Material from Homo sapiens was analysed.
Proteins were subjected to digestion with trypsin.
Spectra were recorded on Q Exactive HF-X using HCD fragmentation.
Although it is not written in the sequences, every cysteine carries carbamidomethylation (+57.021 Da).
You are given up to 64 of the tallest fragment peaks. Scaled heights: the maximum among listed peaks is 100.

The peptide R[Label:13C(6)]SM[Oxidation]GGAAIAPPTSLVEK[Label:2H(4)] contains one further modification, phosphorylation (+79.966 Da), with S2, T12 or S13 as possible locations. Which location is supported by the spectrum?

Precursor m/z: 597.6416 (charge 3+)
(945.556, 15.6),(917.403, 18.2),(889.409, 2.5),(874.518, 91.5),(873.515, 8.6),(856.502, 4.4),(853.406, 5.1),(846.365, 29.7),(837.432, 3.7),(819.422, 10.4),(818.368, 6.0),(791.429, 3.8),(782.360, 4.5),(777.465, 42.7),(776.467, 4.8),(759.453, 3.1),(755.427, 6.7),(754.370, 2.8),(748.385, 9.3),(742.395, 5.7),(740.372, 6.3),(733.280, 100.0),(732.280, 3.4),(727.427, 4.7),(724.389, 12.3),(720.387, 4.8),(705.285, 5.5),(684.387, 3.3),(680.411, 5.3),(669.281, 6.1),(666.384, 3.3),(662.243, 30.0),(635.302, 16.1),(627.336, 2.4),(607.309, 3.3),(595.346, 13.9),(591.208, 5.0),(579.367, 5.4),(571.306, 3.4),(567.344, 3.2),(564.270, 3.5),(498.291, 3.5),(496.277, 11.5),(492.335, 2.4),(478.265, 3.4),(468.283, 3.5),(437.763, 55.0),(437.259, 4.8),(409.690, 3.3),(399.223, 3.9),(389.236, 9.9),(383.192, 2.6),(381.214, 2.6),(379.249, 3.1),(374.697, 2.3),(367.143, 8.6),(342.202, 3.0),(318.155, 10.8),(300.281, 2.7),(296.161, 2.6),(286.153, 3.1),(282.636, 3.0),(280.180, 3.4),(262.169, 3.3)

The answer is S2, corresponding to R[Label:13C(6)]S[Phospho]M[Oxidation]GGAAIAPPTSLVEK[Label:2H(4)]. For y8++ at 437.763, b7+ at 733.280 and y8+ at 874.518, S2 gives a match and placement on T12 gives none. The site that agrees with y8++ at 437.763, b7+ at 733.280 and y8+ at 874.518 is S2 and not S13.

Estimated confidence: 99%
Fragment assignments:
* 262.17 = y2-H2O+
* 280.18 = y2+
* 282.64 = b6-H3PO4++
* 296.16 = internal-PPT
* 318.16 = b7-H3PO4++
* 342.20 = internal-LVE
* 367.14 = b7++
* 374.70 = b8-H3PO4++
* 379.25 = y3+
* 383.19 = internal-PPTS
* 389.24 = y7++
* 399.22 = internal-PTSL
* 437.76 = y8++
* 492.34 = y4+
* 496.28 = internal-PPTSL
* 498.29 = internal-PTSLV
* 564.27 = b6-H3PO4+
* 579.37 = y5+
* 591.21 = b5+
* 595.35 = internal-PPTSLV
* 627.34 = internal-PTSLVE
* 635.30 = b7-H3PO4+
* 662.24 = b6+
* 669.28 = b7-CH4SO+
* 680.41 = y6+
* 705.29 = a7+
* 733.28 = b7+
* 748.39 = b8-H3PO4+
* 759.45 = y7-H2O+
* 777.47 = y7+
* 782.36 = b8-CH4SO+
* 818.37 = a8+
* 819.42 = b9-H3PO4+
* 846.37 = b8+
* 853.41 = b9-CH4SO+
* 856.50 = y8-H2O+
* 874.52 = y8+
* 889.41 = a9+
* 917.40 = b9+
* 945.56 = y9+